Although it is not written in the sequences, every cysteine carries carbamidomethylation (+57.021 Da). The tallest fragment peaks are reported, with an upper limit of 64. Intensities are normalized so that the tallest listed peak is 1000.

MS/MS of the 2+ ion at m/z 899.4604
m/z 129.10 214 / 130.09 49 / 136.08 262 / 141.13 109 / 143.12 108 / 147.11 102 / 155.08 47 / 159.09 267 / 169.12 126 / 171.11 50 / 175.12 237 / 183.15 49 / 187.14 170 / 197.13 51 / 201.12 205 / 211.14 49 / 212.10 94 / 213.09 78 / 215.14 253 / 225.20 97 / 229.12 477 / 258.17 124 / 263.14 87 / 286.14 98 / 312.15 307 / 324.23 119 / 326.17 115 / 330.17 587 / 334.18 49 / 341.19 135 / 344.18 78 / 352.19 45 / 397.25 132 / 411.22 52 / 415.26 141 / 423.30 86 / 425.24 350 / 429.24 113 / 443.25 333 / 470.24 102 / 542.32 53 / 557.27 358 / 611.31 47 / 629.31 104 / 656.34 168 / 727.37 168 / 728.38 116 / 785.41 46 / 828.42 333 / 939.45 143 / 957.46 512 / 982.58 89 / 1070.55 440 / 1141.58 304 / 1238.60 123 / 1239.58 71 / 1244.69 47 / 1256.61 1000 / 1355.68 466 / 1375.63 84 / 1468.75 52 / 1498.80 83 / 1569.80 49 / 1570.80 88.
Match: VETLVDALETAVSEGHK (prob. 0.90)
Mods: none
Elemental formula: C77H128N20O29
Explained intensity: 77%
Bond coverage: 14 of 16
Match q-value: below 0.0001
From protein: SNF2/helicase domain protein (MXAN_2859, Q1D8F3)
Residues: 839-855
Protein's organism: Myxococcus xanthus
Fragment matches: 129.10 = y1-H2O, 130.09 = y1-NH3, 143.12 = int(AV-CO), 147.11 = y1, 171.11 = int(AV), 187.14 = int(TL-CO), 197.13 = int(TL-H2O), 201.12 = a2, 215.14 = int(TL), 229.12 = b2, 286.14 = int(VDA), 312.15 = b3-H2O, 326.17 = int(ETL-H2O), 330.17 = b3, 341.19 = y3, 344.18 = int(ETL), 415.26 = a4, 425.24 = b4-H2O, 429.24 = int(TLVD), 443.25 = b4, 470.24 = y4, 542.32 = b5, 557.27 = y5, 656.34 = y6, 727.37 = y7, 728.38 = b7, 785.41 = y15++, 828.42 = y8, 939.45 = y9-H2O, 957.46 = y9, 1070.55 = y10, 1141.58 = y11, 1238.60 = y12-H2O, 1239.58 = y12-NH3, 1256.61 = y12, 1355.68 = y13, 1468.75 = y14, 1569.80 = y15, 1570.80 = y15 isotope

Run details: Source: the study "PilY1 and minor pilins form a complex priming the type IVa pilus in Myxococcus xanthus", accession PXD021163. Source species: Myxococcus xanthus DK 1622. Digestion: trypsin. Spectrometer: Q Exactive.